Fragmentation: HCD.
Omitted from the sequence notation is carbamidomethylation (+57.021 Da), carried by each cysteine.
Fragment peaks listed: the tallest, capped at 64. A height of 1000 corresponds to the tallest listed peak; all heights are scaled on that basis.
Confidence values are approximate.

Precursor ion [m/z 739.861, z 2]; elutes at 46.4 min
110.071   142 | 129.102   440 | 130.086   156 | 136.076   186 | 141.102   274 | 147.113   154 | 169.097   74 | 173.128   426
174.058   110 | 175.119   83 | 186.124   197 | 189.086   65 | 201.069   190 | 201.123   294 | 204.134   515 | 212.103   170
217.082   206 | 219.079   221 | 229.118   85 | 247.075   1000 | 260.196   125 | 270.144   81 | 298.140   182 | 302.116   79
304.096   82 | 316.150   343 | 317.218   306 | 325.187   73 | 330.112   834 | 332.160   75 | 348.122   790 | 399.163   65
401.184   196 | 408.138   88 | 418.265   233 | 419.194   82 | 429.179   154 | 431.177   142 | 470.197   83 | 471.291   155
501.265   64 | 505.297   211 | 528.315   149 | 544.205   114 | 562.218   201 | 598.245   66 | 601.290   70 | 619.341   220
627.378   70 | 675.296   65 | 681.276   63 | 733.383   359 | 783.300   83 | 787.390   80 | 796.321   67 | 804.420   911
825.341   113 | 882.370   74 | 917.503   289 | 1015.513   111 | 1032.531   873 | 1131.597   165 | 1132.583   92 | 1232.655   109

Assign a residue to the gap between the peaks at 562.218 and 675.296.
The spacing of 113.078 matches leucine or isoleucine (L/I), whose residue mass is 113.084.

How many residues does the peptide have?
Peptide length = 14 residues.

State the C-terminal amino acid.
K (lysine).

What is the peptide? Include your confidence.
MDTVDIANNSTLGK - confident

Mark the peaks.
129.102 y1-H2O | 130.086 y1-NH3 | 147.113 y1 | 173.128 internal-TV-CO | 186.124 y2-H2O | 189.086 internal-ST | 201.123 internal-TV | 204.134 y2 | 217.082 internal-DT | 219.079 a2 | 229.118 internal-DI | 247.075 b2 | 298.140 internal-DTV-H2O | 316.150 internal-DTV | 317.218 y3 | 330.112 b3-H2O | 348.122 b3 | 418.265 y4 | 429.179 b4-H2O | 431.177 internal-DTVD | 505.297 y5 | 544.205 b5-H2O | 562.218 b5 | 619.341 y6 | 675.296 b6 | 733.383 y7 | 787.390 y8-NH3 | 804.420 y8 | 917.503 y9 | 1015.513 y10-NH3 | 1032.531 y10 | 1131.597 y11 | 1232.655 y12

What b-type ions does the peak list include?
b2, b3, b5 and b6.

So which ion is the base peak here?
That's b2 at m/z 247.075, in other words the first 2 residues (MD), charge 1+.